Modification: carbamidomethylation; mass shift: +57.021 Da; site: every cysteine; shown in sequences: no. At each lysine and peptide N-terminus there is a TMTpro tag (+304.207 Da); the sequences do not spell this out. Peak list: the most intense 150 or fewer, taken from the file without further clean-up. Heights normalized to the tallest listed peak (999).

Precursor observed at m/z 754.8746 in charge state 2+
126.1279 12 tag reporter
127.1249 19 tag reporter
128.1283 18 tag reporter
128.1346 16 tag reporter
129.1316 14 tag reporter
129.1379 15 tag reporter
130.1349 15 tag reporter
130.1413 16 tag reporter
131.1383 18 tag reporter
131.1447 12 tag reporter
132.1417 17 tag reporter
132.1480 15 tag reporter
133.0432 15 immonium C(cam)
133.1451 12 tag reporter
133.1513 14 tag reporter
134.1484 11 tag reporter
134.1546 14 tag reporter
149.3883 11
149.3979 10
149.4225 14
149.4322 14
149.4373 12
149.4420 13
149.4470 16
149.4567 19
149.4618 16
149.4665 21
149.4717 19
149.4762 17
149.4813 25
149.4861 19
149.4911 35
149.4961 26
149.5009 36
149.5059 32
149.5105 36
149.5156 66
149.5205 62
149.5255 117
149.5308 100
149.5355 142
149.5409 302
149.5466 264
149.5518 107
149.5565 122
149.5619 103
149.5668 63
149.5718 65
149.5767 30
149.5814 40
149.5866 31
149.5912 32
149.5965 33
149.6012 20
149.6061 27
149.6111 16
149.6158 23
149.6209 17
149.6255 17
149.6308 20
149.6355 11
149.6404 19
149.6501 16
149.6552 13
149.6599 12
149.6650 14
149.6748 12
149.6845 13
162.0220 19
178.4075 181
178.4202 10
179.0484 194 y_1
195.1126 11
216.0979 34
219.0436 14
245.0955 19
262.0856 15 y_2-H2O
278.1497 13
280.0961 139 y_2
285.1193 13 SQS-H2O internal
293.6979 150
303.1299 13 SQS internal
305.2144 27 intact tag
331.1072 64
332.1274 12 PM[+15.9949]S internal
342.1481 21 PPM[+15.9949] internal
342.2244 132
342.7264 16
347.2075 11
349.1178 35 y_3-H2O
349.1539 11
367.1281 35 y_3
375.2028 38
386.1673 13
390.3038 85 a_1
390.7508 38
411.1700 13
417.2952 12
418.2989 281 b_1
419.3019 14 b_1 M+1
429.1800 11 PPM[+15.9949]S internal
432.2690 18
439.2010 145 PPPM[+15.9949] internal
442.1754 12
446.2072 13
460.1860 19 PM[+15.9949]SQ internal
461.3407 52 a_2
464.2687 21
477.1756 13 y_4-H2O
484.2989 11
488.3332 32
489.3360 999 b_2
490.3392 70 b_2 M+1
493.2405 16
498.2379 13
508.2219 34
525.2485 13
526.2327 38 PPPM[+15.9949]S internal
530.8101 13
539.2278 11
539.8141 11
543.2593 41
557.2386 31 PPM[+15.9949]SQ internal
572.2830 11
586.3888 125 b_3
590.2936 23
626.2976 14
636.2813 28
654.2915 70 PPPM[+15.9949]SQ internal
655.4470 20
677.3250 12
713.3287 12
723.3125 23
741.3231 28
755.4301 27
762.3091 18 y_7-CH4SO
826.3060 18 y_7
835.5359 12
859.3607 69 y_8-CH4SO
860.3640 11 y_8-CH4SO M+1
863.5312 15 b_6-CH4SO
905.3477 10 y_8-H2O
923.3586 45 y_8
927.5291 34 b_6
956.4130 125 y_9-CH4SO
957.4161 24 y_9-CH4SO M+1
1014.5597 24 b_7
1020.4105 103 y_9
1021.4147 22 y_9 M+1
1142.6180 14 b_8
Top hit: LAPPPM[+15.9949]SQSTC (very strong)
Mods: oxidation on M6
Chemical formula: C57[13C]7H106N14[15N]2O21S2
Calculated monoisotopic mass: 1507.7335 Da
Share of listed intensity explained: 47%
Neutral mass: 1507.735 Da
Residues the ladder does not order: P5-M6

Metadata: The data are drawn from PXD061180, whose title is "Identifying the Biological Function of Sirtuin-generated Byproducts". Taxon: Homo sapiens. Conditions of this sample: strain: HCT116; material: cell lysate; extract: soluble fraction after 48-58 °C heat gradient; multiplexed treatments: water control, O-acetyl-ADP-ribose, ADP-ribose, nicotinamide, NAD, AMP (1 mM each). Enzymatic digestion was performed using trypsin. Which instrument and fragmentation? Orbitrap Fusion Lumos and HCD.